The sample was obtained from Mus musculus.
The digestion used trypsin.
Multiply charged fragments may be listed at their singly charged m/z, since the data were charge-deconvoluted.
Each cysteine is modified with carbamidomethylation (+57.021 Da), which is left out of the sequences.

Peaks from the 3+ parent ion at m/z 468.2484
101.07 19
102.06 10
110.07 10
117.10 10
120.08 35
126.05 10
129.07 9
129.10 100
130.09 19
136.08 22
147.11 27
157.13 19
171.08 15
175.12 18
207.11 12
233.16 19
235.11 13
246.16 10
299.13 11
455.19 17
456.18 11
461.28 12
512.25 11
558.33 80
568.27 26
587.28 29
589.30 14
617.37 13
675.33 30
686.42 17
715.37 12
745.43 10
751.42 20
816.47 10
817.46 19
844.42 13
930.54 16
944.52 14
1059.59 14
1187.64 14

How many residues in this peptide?
Its length is 14 residues.

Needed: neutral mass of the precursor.
Mass (neutral) 1401.723 Da, computed as (m/z − 1.00728) × 3.

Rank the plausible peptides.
{"QSGAELMKPGASVK": "99%"}

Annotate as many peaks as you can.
{"y1": 147.11, "y5": 461.28, "y6": 558.33, "y7": 686.42, "y8": 817.46, "y9": 930.54, "y10": 1059.59, "y12": 1187.64, "y1-H2O": 129.10, "y1-NH3": 130.09, "b5-H2O": 455.19, "b5-NH3": 456.18, "b6-H2O": 568.27, "a1": 101.07, "imm E": 102.06}

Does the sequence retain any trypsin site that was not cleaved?
No, none.